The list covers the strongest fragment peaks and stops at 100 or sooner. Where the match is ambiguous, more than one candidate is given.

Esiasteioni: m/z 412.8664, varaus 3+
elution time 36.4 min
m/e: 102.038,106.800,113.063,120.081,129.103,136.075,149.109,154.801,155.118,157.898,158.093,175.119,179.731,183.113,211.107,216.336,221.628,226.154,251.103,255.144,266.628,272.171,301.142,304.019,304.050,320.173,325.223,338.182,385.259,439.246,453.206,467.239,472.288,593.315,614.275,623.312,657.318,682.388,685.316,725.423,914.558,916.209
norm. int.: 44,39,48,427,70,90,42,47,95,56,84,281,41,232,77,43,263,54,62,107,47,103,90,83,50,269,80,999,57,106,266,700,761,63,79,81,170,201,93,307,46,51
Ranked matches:
1. RYFM(ox)AVDYR - very high, 99%
Modified residues: oxidation on M4
Calculated monoisotopic mass: 1235.5757 Da
Error: +1.3 ppm
Protein match: Colicin I receptor (cirA, P17315)
Species: Escherichia coli
Precursor neutral mass: 1235.577 Da
Assigned peaks: y2+ at 338.182, b3+ at 467.239, F immonium at 120.081, y1+ at 175.119, b2+ at 320.173, y3+ at 453.206, a5+ at 657.318, a3+ at 439.246, b5+ at 685.316, Y immonium at 136.075, y1-NH3+ at 158.093, y5+ at 623.312, b4+ at 614.275

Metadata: The sample was obtained from Escherichia coli. Benchmarking study for the cross-linked peptide search engine pLink 2 using 15N metabolically labeled datasets. This run belongs to the E. coli disulfide (SS) dataset: periplasmic proteins from unlabeled and 15N-labeled E. coli cells mixed 1:1, used to evaluate identification precision of native disulfide cross-links. Recorded for this sample: material: periplasmic proteins; medium: M9 medium; mixed: unlabeled and 15N-labeled cells; fraction: 7. Digestion enzyme: trypsin. Fragmentation by HCD; spectra measured on Q Exactive.